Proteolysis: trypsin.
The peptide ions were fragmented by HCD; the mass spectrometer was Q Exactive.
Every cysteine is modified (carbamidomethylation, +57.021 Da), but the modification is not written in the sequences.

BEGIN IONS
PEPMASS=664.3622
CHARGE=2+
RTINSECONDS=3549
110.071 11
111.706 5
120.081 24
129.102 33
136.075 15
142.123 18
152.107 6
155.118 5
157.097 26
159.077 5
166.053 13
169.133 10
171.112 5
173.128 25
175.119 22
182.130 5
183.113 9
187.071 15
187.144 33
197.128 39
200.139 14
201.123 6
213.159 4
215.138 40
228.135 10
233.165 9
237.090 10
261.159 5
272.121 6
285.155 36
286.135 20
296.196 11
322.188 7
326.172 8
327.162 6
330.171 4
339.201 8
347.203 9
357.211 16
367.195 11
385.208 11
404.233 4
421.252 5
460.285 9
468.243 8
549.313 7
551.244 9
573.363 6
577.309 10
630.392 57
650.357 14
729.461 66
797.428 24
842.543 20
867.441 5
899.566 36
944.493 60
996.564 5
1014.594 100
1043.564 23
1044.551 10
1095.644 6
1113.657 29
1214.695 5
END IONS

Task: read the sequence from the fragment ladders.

Taking the precursor at m/z 664.3622 with its charge of 2+, we get a neutral mass of 1326.710 Da.

y series, C-terminal end first, starting from the mass of water plus a proton (19.018):
y1 175.119: +156.101 = R
y2 322.188: +147.069 = F
y3 421.252: +99.064 = V
y4 549.313: +128.061 = Q
y5 650.357: +101.044 = T
y6 797.428: +147.071 = F
y7 944.493: +147.065 = F
y8 1043.564: +99.071 = V
Interval from the last y ion to the full peptide (MH+): 284.15 = a gap, perhaps Q + R

The b series goes from the N-terminus, and its starting value is a proton (1.007):
b ion 157.097: +156.090 = a gap, perhaps R, or G + V
b ion 285.155: +128.058 = Q

Reading, N- to C-terminus: [156.090]QVFFTQVFR (unresolved stretches are given as masses).

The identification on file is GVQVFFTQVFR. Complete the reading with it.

156.090: GV, 156.090 by calculation
The whole peptide comes to 1326.708 Da, against 1326.710 measured.

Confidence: almost certain, 99%
Matched peaks: Imm-F at 120.08; a2 at 129.10; b2 at 157.10; y1 at 175.12; b3 at 285.16; y2 at 322.19; b4-NH3 at 367.20; y3-NH3 at 404.23; y3 at 421.25; y4 at 549.31; y9-H2O²⁺ at 577.31; y5 at 650.36; y6 at 797.43; y7 at 944.49; y8 at 1043.56